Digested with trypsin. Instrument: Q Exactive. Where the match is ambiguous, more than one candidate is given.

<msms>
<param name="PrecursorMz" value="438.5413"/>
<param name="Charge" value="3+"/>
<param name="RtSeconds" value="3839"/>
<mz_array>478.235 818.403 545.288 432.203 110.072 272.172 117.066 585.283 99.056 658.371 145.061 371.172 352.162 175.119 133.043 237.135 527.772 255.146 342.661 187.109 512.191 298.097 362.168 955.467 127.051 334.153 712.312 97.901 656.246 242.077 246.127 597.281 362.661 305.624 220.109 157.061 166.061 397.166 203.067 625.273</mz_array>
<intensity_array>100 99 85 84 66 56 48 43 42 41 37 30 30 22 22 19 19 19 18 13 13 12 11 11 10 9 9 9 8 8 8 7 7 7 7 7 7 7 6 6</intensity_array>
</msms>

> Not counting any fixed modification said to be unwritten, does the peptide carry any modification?
Yes, the peptide has carbamidomethylation on C6 and carbamidomethylation on C9.

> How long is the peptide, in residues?
A total of 11 residues.

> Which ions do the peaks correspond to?
110.072 immonium H, 117.066 a2, 127.051 b2-H2O, 133.043 immonium C(cam), 145.061 b2, 175.119 y1, 203.067 int(SD), 237.135 int(VH), 242.077 b3-H2O, 255.146 y2-NH3, 272.172 y2, 298.097 int(HC[+57.0215]), 352.162 int(DVH), 397.166 int(VHC[+57.0215]), 432.203 y3, 478.235 y7++, 512.191 int(DVHC[+57.0215]), 527.772 y8++, 545.288 y4, 585.283 y9++, 656.246 b6, 658.371 y5, 818.403 y6, 955.467 y7

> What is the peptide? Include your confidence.
- GSDVHC[+57.0215]ILC[+57.0215]PR	99%

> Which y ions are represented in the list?
y1, y2, y3, y4, y5, y6, y7, y8 and y9.

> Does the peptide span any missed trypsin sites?
No missed sites.

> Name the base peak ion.
m/z 478.235, ion y7++, the last 7 residues (HCILCPR), charge 2+.

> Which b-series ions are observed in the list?
b2 and b6.